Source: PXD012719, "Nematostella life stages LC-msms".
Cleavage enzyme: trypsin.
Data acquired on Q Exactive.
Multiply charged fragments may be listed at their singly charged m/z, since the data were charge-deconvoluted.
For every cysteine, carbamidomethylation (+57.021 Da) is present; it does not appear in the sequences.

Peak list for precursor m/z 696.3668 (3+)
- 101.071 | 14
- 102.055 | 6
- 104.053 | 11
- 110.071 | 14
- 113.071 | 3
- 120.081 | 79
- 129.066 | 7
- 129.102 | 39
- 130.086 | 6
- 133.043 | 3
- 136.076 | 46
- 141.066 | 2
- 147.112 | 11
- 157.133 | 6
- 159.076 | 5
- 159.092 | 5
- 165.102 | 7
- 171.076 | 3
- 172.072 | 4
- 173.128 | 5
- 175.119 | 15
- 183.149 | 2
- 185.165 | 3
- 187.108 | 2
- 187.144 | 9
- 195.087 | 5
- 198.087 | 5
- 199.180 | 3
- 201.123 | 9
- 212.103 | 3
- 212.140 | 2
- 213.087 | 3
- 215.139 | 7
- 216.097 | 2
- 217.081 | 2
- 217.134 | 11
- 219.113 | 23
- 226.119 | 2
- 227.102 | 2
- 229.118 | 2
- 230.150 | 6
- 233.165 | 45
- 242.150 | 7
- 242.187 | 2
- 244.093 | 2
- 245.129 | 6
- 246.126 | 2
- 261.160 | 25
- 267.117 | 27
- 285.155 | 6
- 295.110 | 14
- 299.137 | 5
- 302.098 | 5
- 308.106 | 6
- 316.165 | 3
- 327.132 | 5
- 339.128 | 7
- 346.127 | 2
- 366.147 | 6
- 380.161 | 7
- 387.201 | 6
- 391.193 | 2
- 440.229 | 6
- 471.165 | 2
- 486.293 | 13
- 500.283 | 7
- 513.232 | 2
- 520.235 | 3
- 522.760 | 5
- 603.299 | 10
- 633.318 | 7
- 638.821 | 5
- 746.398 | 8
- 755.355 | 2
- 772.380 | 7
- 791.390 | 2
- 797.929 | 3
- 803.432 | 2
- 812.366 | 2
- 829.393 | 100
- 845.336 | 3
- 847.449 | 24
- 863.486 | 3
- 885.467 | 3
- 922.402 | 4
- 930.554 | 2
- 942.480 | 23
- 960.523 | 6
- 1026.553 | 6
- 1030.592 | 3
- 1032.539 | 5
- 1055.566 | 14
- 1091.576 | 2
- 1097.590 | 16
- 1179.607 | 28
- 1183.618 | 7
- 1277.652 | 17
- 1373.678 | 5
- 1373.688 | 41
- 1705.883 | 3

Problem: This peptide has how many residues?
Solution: 17 residues in total.

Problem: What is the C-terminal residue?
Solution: Arginine (R)

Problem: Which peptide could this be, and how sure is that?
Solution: FLLSDQSLQLLPEYHQR
Assignment confidence: secure, 99%

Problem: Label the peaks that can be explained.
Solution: y6 = 829.393, immonium F = 120.081, immonium Y = 136.076, a2 = 233.165, b2 = 261.160, y7 = 942.480, y1 = 175.119, y8 = 1055.566, immonium Q = 101.071, immonium H = 110.071, y4 = 603.299, y9 = 1183.618, y3 = 440.229, immonium E = 102.055, b9 = 1032.539, b7 = 791.390, y6-NH3 = 812.366

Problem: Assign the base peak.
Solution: Identity of m/z 829.393: y6 - the last 6 residues (PEYHQR), charge 1+.

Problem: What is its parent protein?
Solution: Uncharacterized protein (NEMVEDRAFT_v1g210670, A7SDN7), residues 754 to 770.

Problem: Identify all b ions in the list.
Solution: b2, b7 and b9.